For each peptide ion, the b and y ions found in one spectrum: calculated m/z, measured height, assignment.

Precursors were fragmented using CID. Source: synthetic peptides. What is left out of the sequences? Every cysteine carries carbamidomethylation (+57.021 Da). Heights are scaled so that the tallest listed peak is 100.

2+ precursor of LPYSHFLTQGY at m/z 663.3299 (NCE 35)
211.1441 3 "b2" | 239.1026 12 "y2" | 367.1612 17 "y3" | 373.1870 2 "b6(2+)" | 374.2074 3 "b3" |
429.7291 3 "b7(2+)" | 461.2395 3 "b4" | 468.2089 43 "y4" | 480.2529 8 "b8(2+)" | 544.2822 50 "b9(2+)" |
558.2615 23 "y9(2+)" | 572.7929 46 "b10(2+)" | 581.2930 17 "y5" | 598.2984 30 "b5" | 606.7878 62 "y10(2+)" |
728.3614 11 "y6" | 745.3668 27 "b6" | 858.4509 100 "b7" | 865.4203 4 "y7" | 952.4523 9 "y8" |
959.4985 42 "b8" | 1087.5571 32 "b9" | 1115.5156 14 "y9" | 1144.5786 8 "b10" | 1212.5684 3 "y10"

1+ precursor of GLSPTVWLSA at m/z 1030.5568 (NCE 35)
456.2453 3 "b5" | 476.2504 4 "y4" | 555.3137 23 "b6" | 741.3930 43 "b7" | 773.4192 35 "y7" |
854.4771 100 "b8" | 860.4512 20 "y8" | 941.5091 65 "b9"

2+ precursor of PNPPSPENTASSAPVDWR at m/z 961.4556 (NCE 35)
361.1983 12 "y2" | 672.3464 5 "y5" | 743.3835 1 "y6" | 830.4155 1 "y7" | 855.9077 100 "y16(2+)" |
912.9292 2 "y17(2+)" | 917.4476 3 "y8" | 988.4847 1 "y9" | 1203.5753 1 "y11" | 1250.5648 2 "b13" |
1429.6707 3 "y13" | 1561.7129 6 "b16" | 1613.7554 1 "y15"

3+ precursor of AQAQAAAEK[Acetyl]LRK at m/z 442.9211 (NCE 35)
200.1030 8 "b2" | 271.1401 1 "b3" | 464.7823 3 "y8(2+)" | 528.8116 8 "y9(2+)" | 564.3302 100 "y10(2+)" |
628.3595 2 "y11(2+)"

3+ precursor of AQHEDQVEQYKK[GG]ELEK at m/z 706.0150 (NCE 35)
337.1619 10 "b3" | 389.2395 13 "y3" | 444.7611 6 "y6(2+)" | 466.2045 6 "b4" | 518.2820 6 "y4" |
526.2928 6 "y7(2+)" | 581.2314 16 "b5" | 590.3220 10 "y8(2+)" | 614.7651 3 "b10(2+)" | 654.8433 6 "y9(2+)" |
760.4199 23 "y5" | 768.4069 16 "y11(2+)" | 808.3584 10 "b7" | 825.9203 29 "y12(2+)" | 864.4028 10 "b13(2+)" |
888.5149 10 "y6" | 890.4416 97 "y13(2+)" | 920.9448 6 "b14(2+)" | 937.4010 10 "b8" | 958.9711 100 "y14(2+)" |
985.4661 23 "b15(2+)" | 1051.5782 10 "y7" | 1065.4596 3 "b9" | 1179.6368 3 "y8" | 1228.5229 3 "b10"

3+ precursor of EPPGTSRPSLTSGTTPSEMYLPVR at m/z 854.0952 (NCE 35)
371.2401 19 "y3" | 411.7089 1 "b8(2+)" | 484.3242 12 "y4" | 546.2813 39 "y9(2+)" | 562.2908 4 "b11(2+)" |
569.2566 2 "b6" | 596.8052 7 "y10(2+)" | 605.8068 2 "b12(2+)" | 634.3175 1 "b13(2+)" | 647.3875 14 "y5" |
675.8397 12 "y12(2+)" | 684.8413 7 "b14(2+)" | 719.3558 3 "y13(2+)" | 725.3577 3 "b7" | 735.3652 18 "b15(2+)" |
769.8796 4 "y14(2+)" | 778.4280 24 "y6" | 783.8915 3 "b16(2+)" | 822.4105 6 "b8" | 826.4216 7 "y15(2+)" |
827.4076 10 "b17(2+)" | 869.9376 2 "y16(2+)" | 891.9288 3 "b18(2+)" | 907.4706 9 "y7" | 909.4424 3 "b9" |
918.4641 9 "y17(2+)" | 957.4491 3 "b19(2+)" | 994.5026 9 "y8" | 996.5146 4 "y18(2+)" | 1022.5266 5 "b10" |
1038.9807 3 "b20(2+)" | 1040.0306 6 "y19(2+)" | 1090.5544 1 "y20(2+)" | 1091.5554 100 "y9" | 1095.5228 9 "b21(2+)" |
1119.0652 3 "y21(2+)" | 1123.5742 3 "b11" | 1144.0492 2 "b22(2+)" | 1167.5916 24 "y22(2+)" | 1192.6030 18 "y10" |
1193.5834 15 "b23(2+)" | 1293.6508 4 "y11" | 1350.6722 10 "y12" | 1368.6754 2 "b14" | 1437.7042 1 "y13" |
1469.7230 2 "b15"

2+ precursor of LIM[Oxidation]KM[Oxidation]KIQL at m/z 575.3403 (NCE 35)
227.1754 23 "b2" | 260.1605 15 "y2" | 373.2445 15 "y3" | 374.2108 23 "b3" | 388.7386 15 "y6(2+)" |
462.2563 92 "y7(2+)" | 501.3395 69 "y4" | 502.3058 15 "b4" | 509.7930 100 "b8(2+)" | 518.7983 92 "y8(2+)" |
648.3749 23 "y5" | 649.3412 15 "b5" | 776.4698 31 "y6" | 777.4362 31 "b6" | 890.5202 46 "b7" |
923.5052 23 "y7"

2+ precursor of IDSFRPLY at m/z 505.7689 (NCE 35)
182.0812 16 "y1" | 229.1183 42 "b2" | 295.1652 2 "y2" | 316.1503 7 "b3" | 391.7134 7 "y6(2+)" |
392.2180 31 "y3" | 415.2320 15 "b7(2+)" | 449.2269 2 "y7(2+)" | 463.2187 2 "b4" | 548.3191 20 "y4" |
619.3198 22 "b5" | 695.3875 12 "y5" | 716.3726 3 "b6" | 782.4196 100 "y6" | 829.4567 26 "b7" |
897.4465 17 "y7"

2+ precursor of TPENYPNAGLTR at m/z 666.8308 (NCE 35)
199.1077 1 "b2" | 276.1666 3 "y2" | 328.1503 4 "b3" | 364.7061 4 "y7(2+)" | 389.2507 3 "y3" |
442.1932 7 "b4" | 446.2722 11 "y4" | 517.3093 4 "y5" | 567.7805 2 "y10(2+)" | 605.2566 22 "b5" |
616.3069 26 "y11(2+)" | 631.3522 5 "y6" | 728.4050 100 "y7" | 891.4683 21 "y8" | 1005.5112 17 "y9" |
1057.4949 1 "b10" | 1134.5538 8 "y10"